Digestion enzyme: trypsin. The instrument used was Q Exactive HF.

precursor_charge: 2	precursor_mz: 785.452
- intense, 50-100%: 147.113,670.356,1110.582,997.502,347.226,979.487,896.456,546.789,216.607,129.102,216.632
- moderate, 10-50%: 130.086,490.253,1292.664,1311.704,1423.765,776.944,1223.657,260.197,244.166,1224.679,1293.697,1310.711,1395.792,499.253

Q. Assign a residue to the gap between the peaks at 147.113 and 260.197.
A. The gap amounts to 113.084; the matching residue is leucine or isoleucine (L/I) at residue mass 113.084.

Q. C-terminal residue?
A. Lysine, i.e. K.

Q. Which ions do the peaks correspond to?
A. y1 = 147.113; y2 = 260.197; y3 = 347.226; b6 = 670.356; b8 = 896.456; b9 = 997.502; b9^2+ = 499.253; b10 = 1110.582; b11 = 1223.657; b12 = 1310.711; b13 = 1423.765; y1-H2O = 129.102; y1-NH3 = 130.086; y13-H2O = 1395.792; b9-H2O = 979.487; b9-H2O^2+ = 490.253; b10-H2O^2+ = 546.789; b12-H2O = 1292.664; b12-NH3 = 1293.697; p-NH3^2+ = 776.944; b12 M+1 = 1311.704

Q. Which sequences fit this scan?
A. RQAVTNPETILSIK
Estimated probability: 99%

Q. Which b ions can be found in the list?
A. b6, b8, b9, b10, b11, b12 and b13.

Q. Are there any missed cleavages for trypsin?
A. 1, namely after R1.

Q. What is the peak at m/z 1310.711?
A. m/z 1310.711 is b12: the first 12 residues (RQAVTNPETILS), charge 1+.